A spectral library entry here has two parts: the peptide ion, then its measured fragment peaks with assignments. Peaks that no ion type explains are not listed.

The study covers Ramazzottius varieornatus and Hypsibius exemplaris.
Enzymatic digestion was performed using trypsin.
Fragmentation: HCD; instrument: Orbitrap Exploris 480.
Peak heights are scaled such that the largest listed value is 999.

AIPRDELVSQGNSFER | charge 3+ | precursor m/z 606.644
157.133: 577 "a(2)"; 175.119: 131 "y(1)"
185.129: 174 "b(2)"; 216.098: 255 "internal SQ"
304.161: 121 "y(2)"; 538.261: 170 "y(4)"
652.305: 169 "y(5)"; 682.356: 370 "b(6)"
709.328: 855 "y(6)"; 795.443: 691 "b(7)"
808.887: 315 "y(14)-17(2+)"; 817.400: 586 "y(14)(2+)"
817.903: 999 "y(14)(2+) M+1"; 837.385: 228 "y(7)"
866.509: 214 "a(8)"; 894.506: 322 "b(8)"
924.412: 677 "y(8)"
Confidence in the match: 0.99

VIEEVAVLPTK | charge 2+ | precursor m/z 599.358
129.103: 79 "y(1)-18"; 147.113: 62 "y(1)"
185.165: 999 "a(2)"; 213.161: 370 "b(2)"
248.161: 61 "y(2)"; 342.204: 110 "b(3)"
345.214: 588 "y(3)"; 429.198: 62 "internal EEVA"
458.300: 311 "y(4)"; 471.244: 106 "b(4)"
628.407: 296 "y(6)"; 641.351: 76 "b(6)"
727.474: 190 "y(7)"; 985.557: 645 "y(9)"
1098.658: 75 "y(10)"
Confidence in the match: 0.99

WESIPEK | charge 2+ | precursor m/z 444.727
102.055: 13 "imm(E)"; 129.102: 109 "y(1)-18"
130.086: 99 "y(1)-17"; 147.113: 218 "y(1)"
159.092: 599 "imm(W)"; 199.108: 51 "internal PE-28"
227.103: 146 "internal PE"; 258.145: 44 "y(2)-18"
276.155: 58 "y(2)"; 288.134: 78 "a(2)"
316.129: 66 "b(2)"; 355.198: 47 "y(3)-18"
373.209: 999 "y(3)"; 385.150: 25 "b(3)-18"
403.162: 32 "b(3)"; 436.214: 234 "precursor-17(2+)"
486.293: 67 "y(4)"; 573.325: 202 "y(5)"
684.359: 144 "y(6)-18"; 702.368: 298 "y(6)"
Confidence in the match: 0.99

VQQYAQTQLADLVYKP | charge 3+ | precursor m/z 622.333
200.103: 110 "internal AQ"; 211.107: 126 "b(2)-17"
212.103: 168 "internal QT-18"; 228.133: 541 "b(2)"
230.113: 190 "internal QT"; 244.165: 438 "y(2)"
257.123: 115 "internal QQ"; 292.166: 999 "internal YK"
300.156: 368 "internal LAD"; 328.188: 182 "internal DLV"
356.193: 358 "b(3)"; 399.225: 232 "internal ADLV"
407.229: 140 "y(3)"; 519.256: 252 "b(4)"
590.293: 386 "b(5)"; 619.388: 223 "y(5)"
718.356: 299 "b(6)"; 734.421: 223 "y(6)"
805.445: 318 "y(7)"; 918.533: 275 "y(8)"
947.457: 149 "b(8)"; 1246.624: 135 "b(11)"
Confidence in the match: 0.99